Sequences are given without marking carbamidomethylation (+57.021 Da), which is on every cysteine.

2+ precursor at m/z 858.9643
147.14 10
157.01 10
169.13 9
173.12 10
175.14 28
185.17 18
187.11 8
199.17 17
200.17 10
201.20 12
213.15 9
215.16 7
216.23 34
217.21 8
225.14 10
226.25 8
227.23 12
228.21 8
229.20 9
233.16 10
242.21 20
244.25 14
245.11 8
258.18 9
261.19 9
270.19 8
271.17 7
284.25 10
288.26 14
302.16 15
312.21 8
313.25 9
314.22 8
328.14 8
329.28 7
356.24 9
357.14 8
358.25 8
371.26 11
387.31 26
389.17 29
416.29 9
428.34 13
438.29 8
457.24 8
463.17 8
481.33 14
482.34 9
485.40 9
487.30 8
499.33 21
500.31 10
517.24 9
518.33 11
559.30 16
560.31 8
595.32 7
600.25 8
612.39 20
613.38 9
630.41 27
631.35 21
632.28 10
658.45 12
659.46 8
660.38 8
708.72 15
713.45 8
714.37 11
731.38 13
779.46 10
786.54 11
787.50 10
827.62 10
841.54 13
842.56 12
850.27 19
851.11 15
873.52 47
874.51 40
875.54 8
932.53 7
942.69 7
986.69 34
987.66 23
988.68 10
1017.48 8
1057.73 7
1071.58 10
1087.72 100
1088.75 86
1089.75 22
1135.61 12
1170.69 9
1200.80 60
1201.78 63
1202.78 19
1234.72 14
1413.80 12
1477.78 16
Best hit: (+27.99)-TGDSKITLSQVGDVLR
Confidence: good, 90%
Modifications: formylation on the N-terminus
Formula: C72H125N21O27
Precursor error: +5.0 ppm
Explained intensity: 45%
Bonds covered: 13 of 15
From protein: Myosin light chain 1/3, skeletal muscle isoform (MYL1, P05976)
Residues: 65-80
Observed mass: 1715.914 Da
Residues whose order the peaks leave open: T1-G2, G12-D13
Annotated peaks: b2-H2O (169.13) | y1 (175.14) | b2 (187.11) | y2-H2O (270.19) | b3-H2O (284.25) | y2 (288.26) | b3 (302.16) | b4-H2O (371.26) | y3 (387.31) | b4 (389.17) | b5-H2O (499.33) | b5 (517.24) | y5 (559.30) | y5 iso1 (560.31) | b6-H2O (612.39) | b6 (630.41) | y6 (658.45) | y13++ (708.72) | b7-H2O (713.45) | b7-NH3 (714.37) | b7 (731.38) | y7 (786.54) | precursor-H2O++ (850.27) | y8 (873.52) | y9 (986.69) | y9 iso1 (987.66) | y10 (1087.72) | y10 iso1 (1088.75) | y11 (1200.80)

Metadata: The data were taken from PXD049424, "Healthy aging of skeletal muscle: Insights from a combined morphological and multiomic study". Sample source (organism): Homo sapiens. Recorded for this sample: material: skeletal muscle biopsy; clinical group: healthy (no neuromuscular disorder); extract: whole tissue protein lysate, tryptic digest. The digestion used trypsin. Which instrument and fragmentation? Orbitrap Fusion Lumos and HCD. Low-resolution MS/MS; allow 0.5 m/z on fragment masses.